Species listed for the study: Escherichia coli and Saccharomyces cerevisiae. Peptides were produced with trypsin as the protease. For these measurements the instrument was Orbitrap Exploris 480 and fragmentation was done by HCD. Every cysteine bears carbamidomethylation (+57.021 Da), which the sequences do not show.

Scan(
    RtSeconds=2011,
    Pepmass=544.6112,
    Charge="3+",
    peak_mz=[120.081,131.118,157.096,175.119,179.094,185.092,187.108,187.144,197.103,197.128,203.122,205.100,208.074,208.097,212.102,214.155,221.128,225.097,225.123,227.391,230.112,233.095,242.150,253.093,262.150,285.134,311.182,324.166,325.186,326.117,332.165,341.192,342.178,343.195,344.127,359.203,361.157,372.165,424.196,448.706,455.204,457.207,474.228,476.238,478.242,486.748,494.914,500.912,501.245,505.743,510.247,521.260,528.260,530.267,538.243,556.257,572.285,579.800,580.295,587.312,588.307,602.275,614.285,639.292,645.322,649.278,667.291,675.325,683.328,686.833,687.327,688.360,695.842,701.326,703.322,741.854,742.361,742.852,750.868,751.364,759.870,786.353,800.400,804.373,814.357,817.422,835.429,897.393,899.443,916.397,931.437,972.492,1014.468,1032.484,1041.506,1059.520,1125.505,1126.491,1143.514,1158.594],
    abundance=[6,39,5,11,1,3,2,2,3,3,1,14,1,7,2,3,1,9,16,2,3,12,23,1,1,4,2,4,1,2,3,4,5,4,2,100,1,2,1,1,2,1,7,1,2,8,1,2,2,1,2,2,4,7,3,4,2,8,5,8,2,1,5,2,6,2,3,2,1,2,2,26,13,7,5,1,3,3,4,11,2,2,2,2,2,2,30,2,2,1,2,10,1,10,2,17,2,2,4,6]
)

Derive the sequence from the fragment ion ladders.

The neutral mass calculated from the precursor m/z 544.6112 and charge 3+ is 1630.812 Da.

y ions, from the C-terminus, starting at water plus a proton (19.018):
y1 175.119: +156.101 = R
y2 262.150: +87.031 = S
y3 359.203: +97.053 = P
y4 474.228: +115.025 = D
y5 587.312: +113.084 = L/I
y6 688.360: +101.048 = T
y7 835.429: +147.069 = F
y8 972.492: +137.063 = H
y9 1059.520: +87.028 = S
From the last y ion to the intact peptide (MH+): 572.30 = an unresolved gap

Reading from the N-terminal end, the b series starts at a proton (1.007):
b2 242.150: +241.143 = a mass that would fit L/I + Q
b3 343.195: +101.045 = T
b(n) 1158.594: +815.399 = an unresolved gap

From b 343.195, y 1059.520 and the neutral mass: 230.11 = a mass that would fit M + V

Reading, N- to C-terminus: [gap 241.143]T[gap 230.11]SHFTLDPSR (unresolved stretches are given as masses). Read L as L or I.

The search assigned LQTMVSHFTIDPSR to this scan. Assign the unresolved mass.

LQ accounts for the 241.143 gap (calc. 241.143).
MV accounts for the 230.11 gap (calc. 230.109).
Calculated mass 1630.814 Da; observed 1630.812 Da.

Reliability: 0.99
Annotated peaks: 175.119 [y1] | 262.150 [y2] | 359.203 [y3] | 474.228 [y4] | 587.312 [y5] | 688.360 [y6] | 835.429 [y7] | 972.492 [y8] | 486.748 [y8^2] | 1059.520 [y9] | 530.267 [y9^2] | 645.322 [y11^2] | 695.842 [y12^2] | 759.870 [y13^2] | 242.150 [b2] | 343.195 [b3] | 1158.594 [b10] | 579.800 [b10^2] | 341.192 [y3-H2O] | 342.178 [y3-NH3] | 817.422 [y7-H2O] | 1041.506 [y9-H2O] | 521.260 [y9-H2O^2] | 686.833 [y12-H2O^2] | 687.327 [y12-NH3^2] | 750.868 [y13-H2O^2] | 751.364 [y13-NH3^2] | 225.123 [b2-NH3] | 325.186 [b3-H2O] | 457.207 [b4-NH3] | 214.155 [a2] | 157.096 [int. PS-CO] | 185.092 [int. PS] | 187.108 [int. VS] | 197.103 [int. SH-CO] | 205.100 [int. TM-CO] | 212.102 [int. QT-H2O] | 225.097 [int. SH] | 230.112 [int. QT] | 233.095 [int. TM] | 285.134 [int. HF] | 324.166 [int. VSH] | 332.165 [int. TMV] | 372.165 [int. SHF] | 455.204 [int. MVSH] | 120.081 [immonium F]